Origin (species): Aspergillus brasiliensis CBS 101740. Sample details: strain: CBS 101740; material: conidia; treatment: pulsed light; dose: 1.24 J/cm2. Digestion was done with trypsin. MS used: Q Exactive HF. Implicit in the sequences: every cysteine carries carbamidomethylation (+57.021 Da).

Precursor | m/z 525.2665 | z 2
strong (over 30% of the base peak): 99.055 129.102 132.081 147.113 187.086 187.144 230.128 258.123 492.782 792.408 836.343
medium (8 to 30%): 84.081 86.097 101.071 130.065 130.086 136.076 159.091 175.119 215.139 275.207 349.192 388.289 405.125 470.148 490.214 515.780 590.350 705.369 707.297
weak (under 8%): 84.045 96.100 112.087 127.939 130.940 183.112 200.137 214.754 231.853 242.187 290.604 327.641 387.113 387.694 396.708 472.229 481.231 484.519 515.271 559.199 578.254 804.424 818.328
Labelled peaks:
147.11 y1 +K
275.21 y2 +K
388.29 y3 +L
590.35 y5 +SD
705.37 y6 +D
792.41 y7 +S
396.71 y7²⁺
258.12 b2 +AW
129.10 y1-H2O
130.09 y1-NH3
481.23 y8-NH3²⁺
230.13 a2
405.13 internal SDSD
84.08 imm(K-NH3)
86.10 imm(L/I)
159.09 imm(W)
Best match: AWSDSDLKK [99%]
Chemical formula: C46H72N12O16; Monoisotopic mass: 1048.5189 Da; Share of listed intensity explained: 44%; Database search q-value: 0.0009; Source protein: Stress response protein ish1 (ASPBRDRAFT_125142, A0A1L9UJN0); Organism: Aspergillus brasiliensis; Precursor neutral mass: 1048.518 Da